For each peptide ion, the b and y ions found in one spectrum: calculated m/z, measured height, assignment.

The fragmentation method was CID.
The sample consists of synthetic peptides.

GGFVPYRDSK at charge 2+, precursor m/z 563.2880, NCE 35
<p m="234.145" h="23"/> (y2)
<p m="262.119" h="27"/> (b3)
<p m="361.187" h="7"/> (b4)
<p m="383.198" h="7"/> (y6(2+))
<p m="432.732" h="10"/> (y7(2+))
<p m="505.273" h="2"/> (y4)
<p m="506.267" h="3"/> (y8(2+))
<p m="534.777" h="8"/> (y9(2+))
<p m="668.336" h="2"/> (y5)
<p m="765.389" h="100"/> (y6)
<p m="864.457" h="4"/> (y7)
<p m="892.431" h="61"/> (b8)
<p m="979.463" h="5"/> (b9)

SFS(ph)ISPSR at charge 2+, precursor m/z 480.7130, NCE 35
<p m="175.119" h="3"/> (y1)
<p m="235.108" h="37"/> (b2)
<p m="262.151" h="2"/> (y2)
<p m="280.164" h="1"/> (y5(2+))
<p m="359.204" h="40"/> (y3)
<p m="363.663" h="2"/> (y6(2+))
<p m="402.106" h="12"/> (b3)
<p m="437.197" h="12"/> (y7(2+))
<p m="446.236" h="100"/> (y4)
<p m="515.190" h="2"/> (b4)
<p m="559.320" h="21"/> (y5)
<p m="602.222" h="9"/> (b5)
<p m="726.318" h="60"/> (y6)

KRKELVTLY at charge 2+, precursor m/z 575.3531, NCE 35
<p m="182.081" h="4"/> (y1)
<p m="295.165" h="6"/> (y2)
<p m="377.750" h="5"/> (b6(2+))
<p m="396.213" h="2"/> (y3)
<p m="413.298" h="2"/> (b3)
<p m="428.274" h="14"/> (b7(2+))
<p m="484.816" h="100"/> (b8(2+))
<p m="511.306" h="3"/> (y8(2+))
<p m="542.341" h="3"/> (b4)
<p m="655.425" h="4"/> (b5)
<p m="737.408" h="1"/> (y6)
<p m="754.493" h="20"/> (b6)
<p m="855.541" h="5"/> (b7)
<p m="865.503" h="1"/> (y7)
<p m="968.625" h="4"/> (b8)

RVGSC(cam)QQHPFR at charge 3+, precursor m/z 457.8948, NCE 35
<p m="175.119" h="8"/> (y1)
<p m="210.124" h="2"/> (y3(2+))
<p m="256.177" h="2"/> (b2)
<p m="278.653" h="7"/> (y4(2+))
<p m="280.634" h="3"/> (b5(2+))
<p m="313.198" h="2"/> (b3)
<p m="322.187" h="6"/> (y2)
<p m="344.663" h="6"/> (b6(2+))
<p m="400.230" h="14"/> (b4)
<p m="408.693" h="6"/> (b7(2+))
<p m="419.240" h="100"/> (y3)
<p m="477.222" h="18"/> (b8(2+))
<p m="486.727" h="2"/> (y7(2+))
<p m="525.749" h="2"/> (b9(2+))
<p m="530.243" h="2"/> (y8(2+))
<p m="556.299" h="38"/> (y4)
<p m="558.754" h="3"/> (y9(2+))
<p m="560.261" h="14"/> (b5)
<p m="599.283" h="9"/> (b10(2+))
<p m="608.288" h="10"/> (y10(2+))
<p m="684.358" h="9"/> (y5)
<p m="688.320" h="13"/> (b6)
<p m="816.378" h="28"/> (b7)
<p m="953.437" h="1"/> (b8)

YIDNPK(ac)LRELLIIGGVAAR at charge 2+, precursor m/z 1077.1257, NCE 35
<p m="530.305" h="2"/> (y6)
<p m="643.389" h="3"/> (y7)
<p m="756.473" h="4"/> (y8)
<p m="775.991" h="1"/> (y14(2+))
<p m="824.517" h="6"/> (y15(2+))
<p m="869.557" h="4"/> (y9)
<p m="881.539" h="100"/> (y16(2+))
<p m="886.467" h="1"/> (b7)
<p m="939.052" h="3"/> (y17(2+))
<p m="982.641" h="5"/> (y10)
<p m="1042.568" h="2"/> (b8)
<p m="1111.683" h="6"/> (y11)
<p m="1171.611" h="3"/> (b9)
<p m="1267.784" h="1"/> (y12)
<p m="1284.695" h="1"/> (b10)
<p m="1397.779" h="2"/> (b11)
<p m="1510.863" h="3"/> (b12)
<p m="1623.947" h="2"/> (b13)
<p m="1737.990" h="1"/> (b15)
<p m="1979.132" h="2"/> (b18)

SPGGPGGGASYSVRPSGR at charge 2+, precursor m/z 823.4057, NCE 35
<p m="416.225" h="24"/> (y4)
<p m="568.794" h="2"/> (y11(2+))
<p m="572.326" h="2"/> (y5)
<p m="597.305" h="3"/> (y12(2+))
<p m="625.815" h="1"/> (y13(2+))
<p m="638.289" h="2"/> (b9)
<p m="671.395" h="2"/> (y6)
<p m="674.342" h="12"/> (y14(2+))
<p m="702.853" h="30"/> (y15(2+))
<p m="707.839" h="2"/> (b16(2+))
<p m="731.363" h="100"/> (y16(2+))
<p m="736.350" h="4"/> (b17(2+))
<p m="758.427" h="4"/> (y7)
<p m="779.890" h="16"/> (y17(2+))
<p m="888.385" h="2"/> (b11)
<p m="921.490" h="2"/> (y8)
<p m="1008.522" h="3"/> (y9)
<p m="1074.485" h="1"/> (b13)
<p m="1230.586" h="22"/> (b14)
<p m="1404.698" h="1"/> (y15)
<p m="1471.692" h="6"/> (b17)

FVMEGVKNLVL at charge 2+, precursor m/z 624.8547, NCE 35
<p m="231.170" h="4"/> (y2)
<p m="247.144" h="3"/> (b2)
<p m="378.185" h="2"/> (b3)
<p m="436.266" h="2"/> (y8(2+))
<p m="453.231" h="2"/> (b8(2+))
<p m="501.786" h="5"/> (y9(2+))
<p m="507.227" h="3"/> (b4)
<p m="509.773" h="70"/> (b9(2+))
<p m="551.320" h="9"/> (y10(2+))
<p m="559.307" h="100"/> (b10(2+))
<p m="564.249" h="1"/> (b5)
<p m="586.392" h="8"/> (y5)
<p m="663.317" h="32"/> (b6)
<p m="685.461" h="1"/> (y6)
<p m="742.482" h="5"/> (y7)
<p m="791.412" h="2"/> (b7)
<p m="871.525" h="4"/> (y8)
<p m="905.455" h="3"/> (b8)
<p m="1002.565" h="6"/> (y9)
<p m="1018.539" h="33"/> (b9)
<p m="1117.607" h="7"/> (b10)

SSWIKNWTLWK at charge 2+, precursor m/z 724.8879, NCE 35
<p m="333.192" h="28"/> (y2)
<p m="361.151" h="27"/> (b3)
<p m="446.276" h="21"/> (y3)
<p m="474.235" h="14"/> (b4)
<p m="488.274" h="6"/> (y7(2+))
<p m="544.816" h="10"/> (y8(2+))
<p m="547.324" h="21"/> (y4)
<p m="558.795" h="1"/> (b9(2+))
<p m="602.330" h="2"/> (b5)
<p m="637.856" h="81"/> (y9(2+))
<p m="651.835" h="5"/> (b10(2+))
<p m="681.372" h="17"/> (y10(2+))
<p m="716.373" h="84"/> (b6)
<p m="733.403" h="13"/> (y5)
<p m="847.446" h="95"/> (y6)
<p m="902.452" h="10"/> (b7)
<p m="975.541" h="100"/> (y7)
<p m="1003.500" h="10"/> (b8)
<p m="1088.625" h="39"/> (y8)
<p m="1116.584" h="34"/> (b9)
<p m="1274.704" h="6"/> (y9)
<p m="1302.663" h="17"/> (b10)

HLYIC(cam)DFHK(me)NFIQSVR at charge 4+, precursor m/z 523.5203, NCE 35
<p m="175.119" h="4"/> (y1)
<p m="181.113" h="1"/> (y3(2+))
<p m="245.143" h="2"/> (y4(2+))
<p m="251.150" h="21"/> (b2)
<p m="264.152" h="1"/> (b4(2+))
<p m="274.187" h="3"/> (y2)
<p m="301.685" h="2"/> (y5(2+))
<p m="344.168" h="4"/> (b5(2+))
<p m="361.219" h="26"/> (y3)
<p m="375.219" h="2"/> (y6(2+))
<p m="381.552" h="10"/> (y9(3+))
<p m="401.681" h="8"/> (b6(2+))
<p m="410.203" h="3"/> (b9(3+))
<p m="414.214" h="11"/> (b3)
<p m="430.575" h="58"/> (y10(3+))
<p m="432.240" h="1"/> (y7(2+))
<p m="448.217" h="19"/> (b10(3+))
<p m="468.918" h="3"/> (y11(3+))
<p m="475.215" h="3"/> (b7(2+))
<p m="489.278" h="100"/> (y4)
<p m="497.240" h="57"/> (b11(3+))
<p m="503.296" h="20"/> (y8(2+))
<p m="527.298" h="3"/> (b4)
<p m="534.934" h="8"/> (b12(3+))
<p m="543.745" h="2"/> (b8(2+))
<p m="559.956" h="8"/> (y13(3+))
<p m="571.825" h="25"/> (y9(2+))
<p m="577.621" h="22"/> (b13(3+))
<p m="602.362" h="15"/> (y5)
<p m="606.631" h="11"/> (b14(3+))
<p m="614.800" h="73"/> (b9(2+))
<p m="639.654" h="2"/> (b15(3+))
<p m="645.359" h="13"/> (y10(2+))
<p m="652.005" h="35"/> (y15(3+))
<p m="671.822" h="16"/> (b10(2+))
<p m="687.328" h="4"/> (b5)
<p m="702.873" h="19"/> (y11(2+))
<p m="745.356" h="47"/> (b11(2+))
<p m="749.430" h="2"/> (y6)
<p m="782.888" h="23"/> (y12(2+))
<p m="802.355" h="45"/> (b6)
<p m="839.430" h="9"/> (y13(2+))
<p m="863.473" h="2"/> (y7)
<p m="920.962" h="1"/> (y14(2+))
<p m="949.424" h="2"/> (b7)

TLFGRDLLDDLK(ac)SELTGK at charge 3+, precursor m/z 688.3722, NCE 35
<p m="204.134" h="2"/> (y2)
<p m="215.139" h="5"/> (b2)
<p m="288.169" h="1"/> (b5(2+))
<p m="305.182" h="10"/> (y3)
<p m="317.674" h="1"/> (y6(2+))
<p m="362.207" h="2"/> (b3)
<p m="402.224" h="5"/> (b7(2+))
<p m="418.266" h="8"/> (y4)
<p m="419.229" h="3"/> (b4)
<p m="458.766" h="8"/> (b8(2+))
<p m="459.269" h="2"/> (y8(2+))
<p m="516.280" h="6"/> (b9(2+))
<p m="547.309" h="11"/> (y5)
<p m="574.296" h="19"/> (y10(2+))
<p m="575.330" h="10"/> (b5)
<p m="630.838" h="23"/> (y11(2+))
<p m="634.341" h="52"/> (y6)
<p m="715.388" h="36"/> (b12(2+))
<p m="744.893" h="2"/> (y13(2+))
<p m="758.904" h="6"/> (b13(2+))
<p m="803.441" h="7"/> (b7)
<p m="804.446" h="39"/> (y7)
<p m="822.944" h="3"/> (y14(2+))
<p m="823.425" h="15"/> (b14(2+))
<p m="851.455" h="10"/> (y15(2+))
<p m="879.967" h="13"/> (b15(2+))
<p m="916.525" h="29"/> (b8)
<p m="917.530" h="12"/> (y8)
<p m="924.989" h="100"/> (y16(2+))
<p m="930.491" h="33"/> (b16(2+))
<p m="959.002" h="4"/> (b17(2+))
<p m="981.531" h="2"/> (y17(2+))
<p m="1031.552" h="5"/> (b9)
<p m="1032.557" h="7"/> (y9)
<p m="1146.579" h="9"/> (b10)
<p m="1147.584" h="10"/> (y10)
<p m="1259.663" h="4"/> (b11)
<p m="1260.668" h="3"/> (y11)

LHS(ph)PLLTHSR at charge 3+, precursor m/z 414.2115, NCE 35
<p m="175.119" h="4"/> (y1)
<p m="200.109" h="7"/> (y3(2+))
<p m="251.150" h="56"/> (b2)
<p m="258.104" h="1"/> (b4(2+))
<p m="262.151" h="100"/> (y2)
<p m="307.174" h="20"/> (y5(2+))
<p m="314.646" h="2"/> (b5(2+))
<p m="363.716" h="11"/> (y6(2+))
<p m="371.188" h="5"/> (b6(2+))
<p m="399.210" h="37"/> (y3)
<p m="418.149" h="1"/> (b3)
<p m="421.712" h="2"/> (b7(2+))
<p m="490.242" h="4"/> (b8(2+))
<p m="495.742" h="31"/> (y8(2+))
<p m="500.258" h="48"/> (y4)
<p m="515.201" h="19"/> (b4)
<p m="533.758" h="5"/> (b9(2+))
<p m="564.271" h="29"/> (y9(2+))
<p m="613.342" h="24"/> (y5)
<p m="628.285" h="24"/> (b5)
<p m="726.426" h="1"/> (y6)
<p m="741.370" h="7"/> (b6)

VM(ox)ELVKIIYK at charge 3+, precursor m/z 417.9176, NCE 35
<p m="147.113" h="5"/> (y1)
<p m="247.111" h="10"/> (b2)
<p m="268.676" h="11"/> (y4(2+))
<p m="310.176" h="14"/> (y2)
<p m="332.723" h="14"/> (y5(2+))
<p m="376.154" h="4"/> (b3)
<p m="382.257" h="5"/> (y6(2+))
<p m="423.260" h="12"/> (y3)
<p m="438.799" h="7"/> (y7(2+))
<p m="471.788" h="3"/> (b8(2+))
<p m="489.238" h="15"/> (b4)
<p m="503.321" h="58"/> (y8(2+))
<p m="536.344" h="26"/> (y4)
<p m="553.320" h="2"/> (b9(2+))
<p m="576.839" h="100"/> (y9(2+))
<p m="588.306" h="14"/> (b5)
<p m="664.439" h="7"/> (y5)
<p m="716.401" h="3"/> (b6)
<p m="763.508" h="3"/> (y6)
<p m="829.485" h="3"/> (b7)
<p m="876.592" h="1"/> (y7)
<p m="942.569" h="2"/> (b8)

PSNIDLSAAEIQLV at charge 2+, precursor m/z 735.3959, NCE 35
<p m="231.170" h="11"/> (y2)
<p m="299.135" h="6"/> (b3)
<p m="359.229" h="17"/> (y3)
<p m="412.219" h="19"/> (b4)
<p m="472.313" h="26"/> (y4)
<p m="527.246" h="15"/> (b5)
<p m="601.356" h="52"/> (y5)
<p m="640.330" h="100"/> (b6)
<p m="672.393" h="56"/> (y6)
<p m="727.362" h="80"/> (b7)
<p m="743.430" h="13"/> (y7)
<p m="798.399" h="46"/> (b8)
<p m="830.462" h="87"/> (y8)
<p m="869.436" h="65"/> (b9)
<p m="943.546" h="7"/> (y9)
<p m="998.479" h="46"/> (b10)
<p m="1058.573" h="17"/> (y10)
<p m="1111.563" h="52"/> (b11)
<p m="1239.622" h="41"/> (b12)
<p m="1352.706" h="2"/> (b13)